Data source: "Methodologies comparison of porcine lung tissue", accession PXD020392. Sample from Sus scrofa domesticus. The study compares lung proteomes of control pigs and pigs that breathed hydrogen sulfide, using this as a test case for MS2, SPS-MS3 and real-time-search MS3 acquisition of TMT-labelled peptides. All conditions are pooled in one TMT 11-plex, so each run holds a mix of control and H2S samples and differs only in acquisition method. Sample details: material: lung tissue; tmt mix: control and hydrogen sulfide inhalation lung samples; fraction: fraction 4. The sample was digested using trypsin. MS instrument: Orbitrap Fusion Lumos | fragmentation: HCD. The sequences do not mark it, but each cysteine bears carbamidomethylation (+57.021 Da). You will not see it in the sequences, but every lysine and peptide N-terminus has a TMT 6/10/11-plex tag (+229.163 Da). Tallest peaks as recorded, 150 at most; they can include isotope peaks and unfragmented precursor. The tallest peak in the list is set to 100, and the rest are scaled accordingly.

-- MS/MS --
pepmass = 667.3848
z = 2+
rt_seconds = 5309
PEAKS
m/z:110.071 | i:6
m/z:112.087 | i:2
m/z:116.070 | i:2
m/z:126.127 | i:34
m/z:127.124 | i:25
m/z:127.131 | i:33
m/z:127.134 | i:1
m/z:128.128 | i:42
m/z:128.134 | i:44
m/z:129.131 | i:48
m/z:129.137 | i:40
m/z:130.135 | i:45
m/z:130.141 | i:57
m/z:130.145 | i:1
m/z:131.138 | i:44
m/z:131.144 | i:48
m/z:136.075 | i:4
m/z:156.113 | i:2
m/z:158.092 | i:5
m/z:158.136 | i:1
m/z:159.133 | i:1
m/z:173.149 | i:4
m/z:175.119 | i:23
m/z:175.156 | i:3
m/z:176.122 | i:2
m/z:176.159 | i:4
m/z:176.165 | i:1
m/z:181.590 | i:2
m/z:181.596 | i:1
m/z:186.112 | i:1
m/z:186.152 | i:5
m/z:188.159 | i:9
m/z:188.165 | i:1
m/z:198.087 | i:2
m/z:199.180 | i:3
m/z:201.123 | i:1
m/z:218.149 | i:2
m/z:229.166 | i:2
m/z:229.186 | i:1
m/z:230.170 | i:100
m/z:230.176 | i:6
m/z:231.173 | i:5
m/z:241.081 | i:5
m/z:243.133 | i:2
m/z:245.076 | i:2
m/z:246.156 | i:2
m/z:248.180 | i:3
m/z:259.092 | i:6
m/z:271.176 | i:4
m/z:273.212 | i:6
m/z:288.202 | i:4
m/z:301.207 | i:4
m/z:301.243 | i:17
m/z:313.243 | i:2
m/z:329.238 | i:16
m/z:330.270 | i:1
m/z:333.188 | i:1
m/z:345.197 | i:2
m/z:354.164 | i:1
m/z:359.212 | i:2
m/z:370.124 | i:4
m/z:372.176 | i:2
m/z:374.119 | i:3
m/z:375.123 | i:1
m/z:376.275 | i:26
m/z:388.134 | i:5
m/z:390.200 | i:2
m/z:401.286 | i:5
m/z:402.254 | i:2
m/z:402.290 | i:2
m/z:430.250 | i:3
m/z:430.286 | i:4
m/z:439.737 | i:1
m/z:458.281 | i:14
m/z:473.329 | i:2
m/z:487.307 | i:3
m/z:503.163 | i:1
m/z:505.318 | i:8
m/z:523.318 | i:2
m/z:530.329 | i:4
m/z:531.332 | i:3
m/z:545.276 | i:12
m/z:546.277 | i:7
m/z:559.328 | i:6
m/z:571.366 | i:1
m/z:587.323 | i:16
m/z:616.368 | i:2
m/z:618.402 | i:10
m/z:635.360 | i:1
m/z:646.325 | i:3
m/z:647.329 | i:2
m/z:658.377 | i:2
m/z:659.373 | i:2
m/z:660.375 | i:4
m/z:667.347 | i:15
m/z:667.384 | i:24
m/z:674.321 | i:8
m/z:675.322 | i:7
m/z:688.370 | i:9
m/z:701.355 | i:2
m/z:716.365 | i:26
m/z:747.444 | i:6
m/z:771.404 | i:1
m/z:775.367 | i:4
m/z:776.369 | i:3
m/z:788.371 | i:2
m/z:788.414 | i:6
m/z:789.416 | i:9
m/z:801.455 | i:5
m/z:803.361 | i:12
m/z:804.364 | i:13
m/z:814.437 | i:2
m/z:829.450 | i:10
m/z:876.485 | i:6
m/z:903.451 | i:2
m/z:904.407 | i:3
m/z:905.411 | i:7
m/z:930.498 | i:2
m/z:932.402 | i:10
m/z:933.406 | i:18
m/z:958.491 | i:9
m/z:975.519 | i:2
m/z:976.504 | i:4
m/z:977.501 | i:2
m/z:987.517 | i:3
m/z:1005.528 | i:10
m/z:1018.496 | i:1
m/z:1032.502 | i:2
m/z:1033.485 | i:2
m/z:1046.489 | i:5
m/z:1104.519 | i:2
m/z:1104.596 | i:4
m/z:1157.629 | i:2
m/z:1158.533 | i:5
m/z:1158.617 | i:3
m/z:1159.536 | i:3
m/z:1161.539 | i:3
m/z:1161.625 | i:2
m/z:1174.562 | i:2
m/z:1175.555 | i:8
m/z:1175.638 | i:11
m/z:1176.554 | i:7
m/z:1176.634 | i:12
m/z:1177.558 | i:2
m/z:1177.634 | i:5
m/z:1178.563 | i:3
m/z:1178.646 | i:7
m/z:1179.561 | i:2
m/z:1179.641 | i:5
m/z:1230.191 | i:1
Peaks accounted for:
| m/z | ion |
|---|---|
| 376.275 | y1 |
| 505.318 | y2 |
| 618.402 | y3 |
| 747.444 | y4 |
| 876.485 | y5 |
| 1005.528 | y6 |
| 329.238 | b1 |
| 458.281 | b2 |
| 587.323 | b3 |
| 716.365 | b4 |
| 829.450 | b5 |
| 958.491 | b6 |
| 487.307 | y2-H2O |
| 987.517 | y6-H2O |
| 301.243 | a1 |
| 430.286 | a2 |
| 559.328 | a3 |
| 688.370 | a4 |
| 801.455 | a5 |
| 930.498 | a6 |
| 658.377 | precursor-H2O++ |
| 667.384 | precursor++ |
| 354.164 | internal-EEL-H2O |
| 370.124 | internal-EEE-H2O |
| 372.176 | internal-EEL |
| 388.134 | internal-EEE |
| 230.170 | tag ion |
| 126.127 | tag reporter |
| 127.124 | tag reporter |
| 127.131 | tag reporter |
| 127.134 | tag reporter |
| 128.128 | tag reporter |
| 128.134 | tag reporter |
| 129.131 | tag reporter |
| 129.137 | tag reporter |
| 130.135 | tag reporter |
| 130.141 | tag reporter |
| 130.145 | tag reporter |
| 131.138 | tag reporter |
| 131.144 | tag reporter |
| 231.173 | tag ion iso1 |
Peptide call: VEEELEK
Match probability: 0.99
Other contenders: nothing close
Modified residues: only the fixed ones; Elemental formula: C53[13C]8H102N10[15N]2O20; Mass error: +0.6 ppm; Intensity explained: 65%; Bond coverage: 6 of 6; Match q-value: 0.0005; Observed mass: 1332.755 Da; Stretches of unproven order: none